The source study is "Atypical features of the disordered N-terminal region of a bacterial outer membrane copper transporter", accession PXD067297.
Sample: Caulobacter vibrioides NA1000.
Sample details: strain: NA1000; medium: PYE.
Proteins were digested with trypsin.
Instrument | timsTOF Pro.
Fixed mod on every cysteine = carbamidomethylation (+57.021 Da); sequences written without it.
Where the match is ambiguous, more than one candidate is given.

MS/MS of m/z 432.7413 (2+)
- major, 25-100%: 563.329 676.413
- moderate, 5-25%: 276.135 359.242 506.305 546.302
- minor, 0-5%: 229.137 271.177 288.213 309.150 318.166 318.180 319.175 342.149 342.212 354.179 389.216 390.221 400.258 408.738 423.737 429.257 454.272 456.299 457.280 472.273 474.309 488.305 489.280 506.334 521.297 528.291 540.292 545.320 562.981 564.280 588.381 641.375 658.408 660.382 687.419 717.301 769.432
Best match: GMLGFALR (confidence 99%)
Mods: none
Formula: C39H65N11O9S
Theoretical neutral mass: 863.4687 Da
Cleavages seen: 4 of 7
Neutral mass: 863.468 Da
Residues whose order the peaks leave open: G1-M2, A6-R8
Identified fragments: y3+ +ALR 359.242, y4+ +F 506.305, y5+ +G 563.329, y6+ +L 676.413, y2-NH3+ 271.177, y3-NH3+ 342.212, y4-NH3+ 489.280, y5-NH3+ 546.302, precursor-H2O++ 423.737, int. GFA 276.135, int. LGF 318.180, int. LGFA 389.216